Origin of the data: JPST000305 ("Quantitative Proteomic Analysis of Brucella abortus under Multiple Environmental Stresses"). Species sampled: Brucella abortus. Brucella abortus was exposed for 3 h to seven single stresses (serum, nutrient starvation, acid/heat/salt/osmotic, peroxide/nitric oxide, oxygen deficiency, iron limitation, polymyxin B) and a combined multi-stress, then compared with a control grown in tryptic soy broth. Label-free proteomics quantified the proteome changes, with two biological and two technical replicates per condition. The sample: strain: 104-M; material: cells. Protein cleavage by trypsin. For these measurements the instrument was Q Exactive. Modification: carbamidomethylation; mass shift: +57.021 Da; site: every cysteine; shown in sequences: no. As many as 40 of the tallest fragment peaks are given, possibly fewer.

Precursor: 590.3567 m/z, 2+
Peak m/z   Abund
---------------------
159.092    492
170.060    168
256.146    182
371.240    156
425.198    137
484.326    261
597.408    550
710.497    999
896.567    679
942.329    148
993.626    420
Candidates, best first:
- WPWLILVPR: confident
Calculated monoisotopic mass: 1178.6964 Da | Share of listed intensity explained: 89% | Bonds covered: 6 of 8 | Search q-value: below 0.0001 | Protein: HIT domain-containing protein (BruAb1_0035, Q57FX9) | Organism: Brucella abortus | Observed mass: 1178.699 Da | Stretches of unproven order: V7-R9
Identified fragments:
* 159.092 = immonium W
* 256.146 = a2
* 371.240 = y3
* 484.326 = y4
* 597.408 = y5
* 710.497 = y6
* 896.567 = y7
* 993.626 = y8